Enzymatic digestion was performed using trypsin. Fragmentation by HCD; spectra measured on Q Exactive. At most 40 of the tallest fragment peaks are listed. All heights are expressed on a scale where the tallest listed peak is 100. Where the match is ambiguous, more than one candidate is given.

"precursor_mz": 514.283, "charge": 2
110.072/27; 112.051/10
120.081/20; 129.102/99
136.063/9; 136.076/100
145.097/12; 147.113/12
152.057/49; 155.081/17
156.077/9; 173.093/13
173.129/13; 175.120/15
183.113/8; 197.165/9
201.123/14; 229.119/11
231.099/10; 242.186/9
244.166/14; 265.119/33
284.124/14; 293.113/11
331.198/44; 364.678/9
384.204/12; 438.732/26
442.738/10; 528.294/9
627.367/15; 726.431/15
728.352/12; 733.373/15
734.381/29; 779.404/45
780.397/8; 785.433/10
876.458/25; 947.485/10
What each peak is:
| m/z | ion |
|---|---|
| 110.07 | imm(H) |
| 120.08 | imm(F) |
| 129.10 | y1-H2O |
| 145.10 | a2 |
| 147.11 | y1 |
| 155.08 | b2-H2O |
| 173.09 | b2 |
| 244.17 | y2 |
| 284.12 | b3-H2O |
| 384.20 | VFH internal |
| 528.29 | y4 |
| 627.37 | y5 |
| 726.43 | y6 |
Peptide candidates:
- ATEVVFHPK, probability 99%
Share of listed intensity explained: 34%; Stretches of unproven order: A1-T2, F6-H7